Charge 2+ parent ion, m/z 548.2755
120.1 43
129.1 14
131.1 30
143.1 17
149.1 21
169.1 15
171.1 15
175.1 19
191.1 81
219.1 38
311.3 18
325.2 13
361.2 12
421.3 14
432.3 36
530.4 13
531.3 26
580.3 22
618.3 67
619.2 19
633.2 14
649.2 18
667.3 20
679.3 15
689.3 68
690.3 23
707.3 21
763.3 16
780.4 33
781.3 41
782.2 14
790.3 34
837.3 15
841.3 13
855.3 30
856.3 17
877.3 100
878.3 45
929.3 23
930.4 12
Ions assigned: imm. F (120.1), y1 (175.1), a2 (191.1), b2 (219.1), y3 (361.2), y4 (432.3), y5 (531.3), y6 (618.3), y6 isotope (619.2), y7 (689.3), y7 isotope (690.3), a8 (707.3), y8 (790.3), y9 (877.3), y9 isotope (878.3)
Candidates, best first:
* AFSTASVAADR, 99%
Mods: none | Molecular formula: C46H74N14O17 | Calculated monoisotopic mass: 1094.5356 Da | Mass error: +0.7 ppm | Share of listed intensity explained: 57% | Bond coverage: 8 of 10 | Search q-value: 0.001 | Protein match: Tubulointerstitial nephritis antigen (TINAG, Q9UJW2) | Residues: 245-255 | Protein's organism: Homo sapiens | Precursor neutral mass: 1094.536 Da | Stretches of unproven order: A1-F2, A9-D10

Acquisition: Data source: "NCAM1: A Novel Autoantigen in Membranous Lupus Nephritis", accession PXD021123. Sample origin: Homo sapiens. The sample: material: frozen kidney biopsy tissue; extract: IgG co-immunoprecipitation (protein G beads). Peptides were produced with trypsin as the protease. Instrument used: Orbitrap Fusion Lumos. Fragmentation used: HCD. Expect fragment mass errors of up to 0.5 m/z.